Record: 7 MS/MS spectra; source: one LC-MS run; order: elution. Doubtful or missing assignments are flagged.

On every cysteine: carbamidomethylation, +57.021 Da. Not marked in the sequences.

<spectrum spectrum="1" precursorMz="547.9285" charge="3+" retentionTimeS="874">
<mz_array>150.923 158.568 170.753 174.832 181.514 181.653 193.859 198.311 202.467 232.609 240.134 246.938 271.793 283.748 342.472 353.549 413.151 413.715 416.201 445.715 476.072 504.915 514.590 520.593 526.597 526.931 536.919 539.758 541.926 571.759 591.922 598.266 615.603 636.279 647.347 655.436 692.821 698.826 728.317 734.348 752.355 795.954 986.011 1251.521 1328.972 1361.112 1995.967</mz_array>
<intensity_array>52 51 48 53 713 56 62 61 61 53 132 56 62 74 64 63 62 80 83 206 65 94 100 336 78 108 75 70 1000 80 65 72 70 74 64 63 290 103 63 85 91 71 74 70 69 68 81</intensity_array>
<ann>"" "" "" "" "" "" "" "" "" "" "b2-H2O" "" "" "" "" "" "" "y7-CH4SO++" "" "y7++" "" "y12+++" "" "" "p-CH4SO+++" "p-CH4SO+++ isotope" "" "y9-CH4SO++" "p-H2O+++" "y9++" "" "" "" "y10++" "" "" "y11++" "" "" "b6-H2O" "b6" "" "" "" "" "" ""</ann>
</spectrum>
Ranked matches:
1) EKLEHDVHM(+15.99)CTVK | more likely than not

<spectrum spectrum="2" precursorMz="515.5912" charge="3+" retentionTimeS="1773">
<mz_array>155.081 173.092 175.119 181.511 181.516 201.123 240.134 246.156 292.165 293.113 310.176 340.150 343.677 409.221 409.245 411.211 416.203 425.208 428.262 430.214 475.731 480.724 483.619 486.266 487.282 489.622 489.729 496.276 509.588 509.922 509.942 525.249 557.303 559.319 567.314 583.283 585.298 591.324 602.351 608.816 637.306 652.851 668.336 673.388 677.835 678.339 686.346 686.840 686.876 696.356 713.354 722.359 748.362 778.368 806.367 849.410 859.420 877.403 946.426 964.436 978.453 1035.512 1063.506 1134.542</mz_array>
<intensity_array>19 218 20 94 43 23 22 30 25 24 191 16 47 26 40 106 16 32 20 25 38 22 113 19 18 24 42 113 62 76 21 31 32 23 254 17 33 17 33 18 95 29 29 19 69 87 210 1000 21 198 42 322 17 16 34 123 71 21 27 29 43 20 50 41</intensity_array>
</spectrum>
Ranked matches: unidentified

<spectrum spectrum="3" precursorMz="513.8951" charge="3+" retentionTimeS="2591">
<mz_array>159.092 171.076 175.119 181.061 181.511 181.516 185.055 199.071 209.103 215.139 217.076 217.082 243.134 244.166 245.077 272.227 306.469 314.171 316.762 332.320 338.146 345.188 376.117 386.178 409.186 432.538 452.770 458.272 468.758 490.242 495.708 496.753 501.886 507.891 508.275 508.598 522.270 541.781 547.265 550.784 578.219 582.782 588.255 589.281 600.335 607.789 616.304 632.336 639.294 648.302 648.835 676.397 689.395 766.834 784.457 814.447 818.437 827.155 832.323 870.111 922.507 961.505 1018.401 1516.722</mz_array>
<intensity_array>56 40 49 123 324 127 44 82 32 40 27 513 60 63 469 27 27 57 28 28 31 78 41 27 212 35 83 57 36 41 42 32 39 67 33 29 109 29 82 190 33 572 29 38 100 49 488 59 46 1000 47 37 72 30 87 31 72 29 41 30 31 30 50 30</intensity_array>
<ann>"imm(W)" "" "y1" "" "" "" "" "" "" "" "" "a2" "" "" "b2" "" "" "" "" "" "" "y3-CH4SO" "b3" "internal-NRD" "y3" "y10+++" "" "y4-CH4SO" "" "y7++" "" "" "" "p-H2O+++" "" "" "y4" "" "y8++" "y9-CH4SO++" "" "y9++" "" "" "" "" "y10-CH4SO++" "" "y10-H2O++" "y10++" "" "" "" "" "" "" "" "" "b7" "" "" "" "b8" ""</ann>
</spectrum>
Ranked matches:
1) DEMANRDWLSM(+15.99)R | almost certain
Modified residues: oxidation on M11 | Calculated monoisotopic mass: 1538.6606 Da | Mass error: +1.9 ppm | Bonds covered: 8 of 11 | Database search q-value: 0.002

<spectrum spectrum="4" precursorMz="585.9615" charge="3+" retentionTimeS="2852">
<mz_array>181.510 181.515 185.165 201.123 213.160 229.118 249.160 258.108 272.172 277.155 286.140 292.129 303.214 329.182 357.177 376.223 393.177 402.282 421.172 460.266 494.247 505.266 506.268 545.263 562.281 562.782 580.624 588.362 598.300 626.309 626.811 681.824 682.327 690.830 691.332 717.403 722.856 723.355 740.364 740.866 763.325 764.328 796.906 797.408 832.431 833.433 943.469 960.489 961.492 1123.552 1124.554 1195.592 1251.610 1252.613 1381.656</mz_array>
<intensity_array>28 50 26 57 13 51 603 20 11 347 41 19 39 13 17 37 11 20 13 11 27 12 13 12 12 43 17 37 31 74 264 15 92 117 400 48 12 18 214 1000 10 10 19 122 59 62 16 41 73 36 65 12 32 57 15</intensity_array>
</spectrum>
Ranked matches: no reliable match

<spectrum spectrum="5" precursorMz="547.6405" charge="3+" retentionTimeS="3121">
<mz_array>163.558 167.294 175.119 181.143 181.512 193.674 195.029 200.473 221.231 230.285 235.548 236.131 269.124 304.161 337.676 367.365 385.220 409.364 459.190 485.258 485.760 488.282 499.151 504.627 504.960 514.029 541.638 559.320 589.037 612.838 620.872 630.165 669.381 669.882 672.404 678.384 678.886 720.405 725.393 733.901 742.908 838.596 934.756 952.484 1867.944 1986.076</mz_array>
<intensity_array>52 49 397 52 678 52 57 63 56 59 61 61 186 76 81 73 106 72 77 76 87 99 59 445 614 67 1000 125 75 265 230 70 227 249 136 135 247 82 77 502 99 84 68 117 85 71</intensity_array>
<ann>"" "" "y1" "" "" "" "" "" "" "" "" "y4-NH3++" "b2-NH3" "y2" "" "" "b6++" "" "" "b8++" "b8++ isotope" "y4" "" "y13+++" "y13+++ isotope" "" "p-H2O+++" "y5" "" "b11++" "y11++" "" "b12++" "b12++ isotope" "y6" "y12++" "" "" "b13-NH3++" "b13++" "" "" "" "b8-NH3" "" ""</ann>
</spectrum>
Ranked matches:
1) ERDVLRAELAALER | almost certain
Modified residues: none | Calculated monoisotopic mass: 1639.9006 Da | Mass error: -0.5 ppm | Bonds covered: 10 of 13 | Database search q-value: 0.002

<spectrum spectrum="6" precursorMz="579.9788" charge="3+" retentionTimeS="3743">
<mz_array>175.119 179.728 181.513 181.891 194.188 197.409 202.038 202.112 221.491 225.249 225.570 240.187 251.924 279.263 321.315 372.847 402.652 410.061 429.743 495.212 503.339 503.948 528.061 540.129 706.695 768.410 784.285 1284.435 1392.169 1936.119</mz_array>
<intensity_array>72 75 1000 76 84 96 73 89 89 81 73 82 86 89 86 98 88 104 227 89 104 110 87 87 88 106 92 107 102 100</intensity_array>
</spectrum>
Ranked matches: no confident match

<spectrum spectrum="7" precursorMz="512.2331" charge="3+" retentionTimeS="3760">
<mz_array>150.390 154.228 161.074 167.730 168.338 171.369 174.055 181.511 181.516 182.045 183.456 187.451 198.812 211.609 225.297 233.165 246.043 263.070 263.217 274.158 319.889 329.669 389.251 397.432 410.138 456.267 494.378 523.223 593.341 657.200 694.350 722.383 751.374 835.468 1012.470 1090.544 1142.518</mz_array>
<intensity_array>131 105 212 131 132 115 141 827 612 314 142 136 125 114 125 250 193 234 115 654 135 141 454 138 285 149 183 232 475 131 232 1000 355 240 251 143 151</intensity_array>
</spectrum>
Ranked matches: no confident match

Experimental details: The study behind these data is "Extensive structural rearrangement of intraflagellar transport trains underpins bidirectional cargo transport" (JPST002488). Sample organism: Chlamydomonas reinhardtii. Protein digestion was performed with trypsin. The mass spectrometer used for acquisition was Orbitrap Eclipse.